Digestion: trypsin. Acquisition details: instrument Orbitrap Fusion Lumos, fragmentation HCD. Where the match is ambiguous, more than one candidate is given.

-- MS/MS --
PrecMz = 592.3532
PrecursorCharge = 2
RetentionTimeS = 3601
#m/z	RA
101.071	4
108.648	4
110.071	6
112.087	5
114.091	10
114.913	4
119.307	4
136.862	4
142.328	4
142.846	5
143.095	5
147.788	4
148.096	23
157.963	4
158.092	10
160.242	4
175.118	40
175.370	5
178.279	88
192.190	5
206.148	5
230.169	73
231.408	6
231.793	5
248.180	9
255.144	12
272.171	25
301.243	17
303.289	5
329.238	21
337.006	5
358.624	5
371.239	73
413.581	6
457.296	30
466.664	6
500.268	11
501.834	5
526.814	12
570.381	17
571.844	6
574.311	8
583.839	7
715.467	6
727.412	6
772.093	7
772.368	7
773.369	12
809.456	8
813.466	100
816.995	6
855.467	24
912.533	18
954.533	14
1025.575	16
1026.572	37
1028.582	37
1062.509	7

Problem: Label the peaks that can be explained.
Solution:
| m/z | ion |
|---|---|
| 101.071 | immonium Q |
| 112.087 | immonium R-17 |
| 158.092 | y1-17 |
| 175.118 | y1 |
| 230.169 | tag ion |
| 255.144 | y2-17 |
| 272.171 | y2 |
| 301.243 | a1 |
| 329.238 | b1 |
| 371.239 | y3 |
| 457.296 | b2 |
| 570.381 | b3 |
| 583.839 | parent-17^2 |
| 727.412 | y6 |
| 813.466 | b5 |
| 855.467 | y7 |
| 912.533 | b6 |

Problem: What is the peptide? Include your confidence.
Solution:
- [TMT6plex]-VQLQDVPR (confidence 0.99)

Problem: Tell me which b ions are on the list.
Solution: b1, b2, b3, b5 and b6.

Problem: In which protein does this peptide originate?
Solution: C4a anaphylatoxin (LOC481722, A0A8P0PB17, Canis lupus), residues 194 to 201 (shared; other genes: 1).

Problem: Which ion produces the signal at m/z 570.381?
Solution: The peak at m/z 570.381 comes from b3, that is, the first 3 residues (VQL), charge 1+.